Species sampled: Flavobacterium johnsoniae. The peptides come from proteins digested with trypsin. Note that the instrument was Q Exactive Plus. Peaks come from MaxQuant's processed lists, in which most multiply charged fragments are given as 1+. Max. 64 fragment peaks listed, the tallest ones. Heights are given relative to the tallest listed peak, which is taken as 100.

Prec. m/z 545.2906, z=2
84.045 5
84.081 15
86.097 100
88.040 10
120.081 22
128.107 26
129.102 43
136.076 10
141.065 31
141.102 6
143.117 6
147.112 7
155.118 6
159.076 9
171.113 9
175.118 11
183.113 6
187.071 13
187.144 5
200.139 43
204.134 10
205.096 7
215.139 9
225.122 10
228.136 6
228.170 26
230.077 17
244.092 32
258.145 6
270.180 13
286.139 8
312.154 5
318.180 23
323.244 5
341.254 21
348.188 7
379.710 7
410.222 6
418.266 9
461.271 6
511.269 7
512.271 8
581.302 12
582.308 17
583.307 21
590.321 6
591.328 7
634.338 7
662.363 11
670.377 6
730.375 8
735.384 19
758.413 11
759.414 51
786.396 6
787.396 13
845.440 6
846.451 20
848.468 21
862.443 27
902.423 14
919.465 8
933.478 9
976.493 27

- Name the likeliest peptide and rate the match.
  IGDTEILNSK
Est. probability: 99%

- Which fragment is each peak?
  147.112 [y(1) +K], 348.188 [y(3) +NS], 461.271 [y(4) +L], 919.465 [y(8)], 976.493 [y(9) +G], 171.113 [b(2) +IG], 286.139 [b(3) +D], 129.102 [y(1)-H2O], 143.117 [a(2)], 258.145 [a(3)], 84.045 [immonium E-H2O], 84.081 [immonium K-NH3], 86.097 [immonium L/I], 88.040 [immonium D]

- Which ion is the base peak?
  Peak m/z 86.097 -> immonium L/I: the immonium ion of leucine or isoleucine.

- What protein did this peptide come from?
  GLPGLI family protein (Fjoh_0605, A5FMD5), residues 76 to 85.

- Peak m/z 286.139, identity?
  The signal at m/z 286.139 is annotated b(3): the first 3 residues (IGD), charge 1+.